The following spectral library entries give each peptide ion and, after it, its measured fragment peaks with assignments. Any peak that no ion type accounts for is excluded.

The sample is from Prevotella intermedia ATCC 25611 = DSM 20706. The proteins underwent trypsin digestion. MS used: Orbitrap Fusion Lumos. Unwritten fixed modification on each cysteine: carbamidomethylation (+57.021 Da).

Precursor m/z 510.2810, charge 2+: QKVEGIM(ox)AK
[
84.0443/2.7 immonium E-18
84.0805/13.4 immonium K-17
86.0962/4.9 immonium L/I
101.0708/6.0 a1
101.1071/2.2 immonium K
129.1021/100.0 y1-18
130.0862/8.7 y1-17
147.1127/18.8 y1
200.1393/4.2 y2-18
201.1232/1.9 y2-17
218.1501/18.5 y2
219.0795/1.9 int M(ox)A
229.1191/3.0 int VE
239.1504/61.0 b2-18
240.1344/78.4 b2-17
257.1607/2.2 b2
286.1399/3.0 int VEG
301.1872/14.5 y3-64
318.1484/4.8 int GIM(ox)
338.2191/6.4 b3-18
339.2030/29.8 b3-17
347.1753/1.5 y3-18
356.2294/12.0 b3
365.1854/22.8 y3
389.1861/2.9 int GIM(ox)A
414.2520/1.7 y8-64^2+
437.7408/2.2 y8-17^2+
446.2526/9.1 y8^2+
447.1905/2.8 int EGIM(ox)
467.2625/5.8 b4-18
468.2456/8.7 b4-17
471.2926/21.9 y5-64
478.2708/5.8 y4
501.2764/77.8 parent-18^2+
535.2911/44.0 y5
600.3354/25.9 y6-64
637.3676/6.6 b6-18
646.3235/9.8 y6-18
664.3334/46.4 y6
699.4035/43.7 y7-64
763.4014/60.7 y7
784.4024/2.1 b7-18
809.4575/1.8 b8-64
855.4370/2.2 b8-18
]
Confidence in the match: very high

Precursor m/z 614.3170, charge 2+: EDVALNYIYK
[
86.0961/18.1 immonium L/I
102.0547/9.1 a1
129.1019/22.3 y1-18
130.0859/10.0 y1-17
136.0754/17.8 immonium Y
143.1177/7.5 int VA-28
147.1125/37.4 y1
157.1333/9.7 int AL-28
171.1125/6.8 int VA
185.1283/7.7 int AL
187.1074/10.2 int DV-28
215.1025/5.5 int DV
217.0818/25.8 a2
227.0661/49.5 b2-18
228.1342/14.5 int LN
245.0767/100.0 b2
250.1184/8.5 int NY-28
277.1552/6.2 int YI
278.1130/13.0 int NY
292.1658/6.0 y2-18
299.1714/21.7 int ALN
310.1761/62.7 y2
316.1494/5.2 a3
326.1347/61.7 b3-18
344.1452/29.5 b3
391.1979/52.7 int LNY
397.1720/32.0 b4-18
415.1835/4.5 b4
423.2604/24.6 y3
434.2394/11.9 y7-17^2+
462.2357/27.6 int ALNY
504.2816/5.0 int LNYI
510.2553/6.9 b5-18
554.2655/4.9 int NYIY
586.3237/25.4 y4
700.3670/53.9 y5
787.3649/6.3 b7-18
813.4511/78.1 y6
884.4883/87.8 y7
983.5568/19.2 y8
]
Confidence in the match: very high

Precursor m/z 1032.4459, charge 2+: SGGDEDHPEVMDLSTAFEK
[
110.0710/26.6 immonium H
120.0806/24.9 immonium F
129.1020/25.0 y1-18
130.0861/16.9 y1-17
147.1126/35.2 y1
227.1019/8.1 int PE
249.1237/8.5 int FE-28
253.0941/9.3 int DH
258.1453/30.0 y2-18
276.1553/31.1 y2
277.1186/10.9 int FE
317.1104/11.0 b4
382.1350/10.6 int EDH
423.2243/49.7 y3
494.2614/23.3 y4
561.1780/13.8 b6
572.2380/18.1 int PEVMD
595.3109/23.7 y5
635.2366/25.8 b12^2+
670.2433/63.3 a7
680.2271/9.7 b7-18
682.3430/24.7 y6
682.7733/10.9 b13-18^2+
691.7797/11.5 b13^2+
698.2385/100.0 b7
795.4295/12.6 y7
910.4473/11.1 y8
924.3344/17.5 b9
988.9476/9.7 y18^2+
1023.4041/12.6 b10
1023.9425/12.3 parent-17^2+
1041.4939/15.1 y9
1140.5646/15.9 y10
1154.4498/16.2 b11
1269.4652/54.3 b12
1366.6549/69.2 y12
1382.5492/15.8 b13
1623.6630/14.1 b16-18
1641.6808/15.2 b16
]
Confidence in the match: very high